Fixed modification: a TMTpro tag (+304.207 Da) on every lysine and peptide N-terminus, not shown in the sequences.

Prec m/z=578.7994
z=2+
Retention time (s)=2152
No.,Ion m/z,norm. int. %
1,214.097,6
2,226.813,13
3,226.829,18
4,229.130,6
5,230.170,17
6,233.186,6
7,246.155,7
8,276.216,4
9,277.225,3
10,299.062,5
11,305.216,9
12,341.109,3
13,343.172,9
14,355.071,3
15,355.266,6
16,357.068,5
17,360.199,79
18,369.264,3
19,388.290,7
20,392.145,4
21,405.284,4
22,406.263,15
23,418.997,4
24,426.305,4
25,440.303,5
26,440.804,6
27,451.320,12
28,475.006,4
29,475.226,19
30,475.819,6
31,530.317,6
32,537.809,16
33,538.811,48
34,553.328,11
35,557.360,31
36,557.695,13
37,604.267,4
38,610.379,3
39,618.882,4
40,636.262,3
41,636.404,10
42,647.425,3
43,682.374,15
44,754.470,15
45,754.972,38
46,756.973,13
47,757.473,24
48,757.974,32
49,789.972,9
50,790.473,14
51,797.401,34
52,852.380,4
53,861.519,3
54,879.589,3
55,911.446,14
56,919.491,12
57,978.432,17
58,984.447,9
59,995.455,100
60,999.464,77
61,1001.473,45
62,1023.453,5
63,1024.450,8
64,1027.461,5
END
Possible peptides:
1. TFEDNAR	99%
PTMs: only the fixed ones | Calculated monoisotopic mass: 1155.5845 Da | Intensity explained: 24% | Organism: Bdellovibrio bacteriovorus
Annotated peaks: 229.130 [y2-NH3] | 246.155 [y2] | 305.216 [intact tag] | 343.172 [y3-NH3] | 360.199 [y3] | 392.145 [internal FED] | 406.263 [b1] | 475.226 [y4] | 553.328 [b2] | 604.267 [y5] | 682.374 [b3] | 797.401 [b4] | 911.446 [b5]

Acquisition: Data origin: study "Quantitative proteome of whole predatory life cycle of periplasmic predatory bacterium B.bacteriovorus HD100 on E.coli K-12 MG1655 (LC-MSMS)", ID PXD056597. Biological source: Bdellovibrio bacteriovorus HD100. The sample: strain: HD100 and K-12 MG1655; material: cell pellet; genotype: wild type; medium: Ca/HEPES buffer. Enzyme used for proteolysis: trypsin. The mass spectrometer was Orbitrap Fusion Lumos.